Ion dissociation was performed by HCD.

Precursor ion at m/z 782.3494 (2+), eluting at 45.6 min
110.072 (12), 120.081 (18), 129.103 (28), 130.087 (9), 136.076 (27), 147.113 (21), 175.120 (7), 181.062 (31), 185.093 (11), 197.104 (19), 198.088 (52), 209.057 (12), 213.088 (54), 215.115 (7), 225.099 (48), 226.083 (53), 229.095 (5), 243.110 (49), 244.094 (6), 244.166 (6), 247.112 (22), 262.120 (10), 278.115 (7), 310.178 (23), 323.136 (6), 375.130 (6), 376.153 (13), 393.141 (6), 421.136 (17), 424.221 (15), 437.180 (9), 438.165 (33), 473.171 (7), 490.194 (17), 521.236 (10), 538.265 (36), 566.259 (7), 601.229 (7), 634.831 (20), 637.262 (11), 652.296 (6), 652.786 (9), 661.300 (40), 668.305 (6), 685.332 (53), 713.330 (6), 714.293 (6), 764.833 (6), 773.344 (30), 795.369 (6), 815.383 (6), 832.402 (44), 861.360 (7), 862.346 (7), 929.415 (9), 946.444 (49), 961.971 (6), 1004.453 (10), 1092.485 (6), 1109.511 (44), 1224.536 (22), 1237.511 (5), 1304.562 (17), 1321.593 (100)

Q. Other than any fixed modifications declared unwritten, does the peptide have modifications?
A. No modification to report.

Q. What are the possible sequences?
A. QNPDYNFFNNYK (prob. 99%)

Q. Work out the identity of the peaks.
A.
147.11  y1
310.18  y2
424.22  y3
538.27  y4
685.33  y5
832.40  y6
946.44  y7
1109.51  y8
1224.54  y9
1321.59  y10
661.30  y10(2+)
243.11  b2
129.10  y1-H2O
130.09  y1-NH3
521.24  y4-NH3
668.31  y5-NH3
815.38  y6-NH3
929.42  y7-NH3
1092.49  y8-NH3
1304.56  y10-NH3
652.30  y10-H2O(2+)
652.79  y10-NH3(2+)
225.10  b2-H2O
226.08  b2-NH3
323.14  b3-NH3
437.18  b4-H2O
438.17  b4-NH3
601.23  b5-NH3
714.29  b6-H2O
861.36  b7-H2O
862.35  b7-NH3
215.12  a2
773.34  parent-H2O(2+)
185.09  int. PD-CO
213.09  int. PD
229.10  int. NN
262.12  int. NF
278.12  int. YN
376.15  int. PDY
393.14  int. DYN
490.19  int. NPDY
637.26  int. PDYNF
120.08  imm. F
136.08  imm. Y

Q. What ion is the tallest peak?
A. The m/z 1321.593 peak is y10, meaning the last 10 residues (PDYNFFNNYK), charge 1+.

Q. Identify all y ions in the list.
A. y1, y2, y3, y4, y5, y6, y7, y8, y9 and y10.

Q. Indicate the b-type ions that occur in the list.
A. b2.

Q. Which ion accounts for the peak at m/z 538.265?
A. m/z 538.265 is assigned as y4, that is, the last 4 residues (NNYK), charge 1+.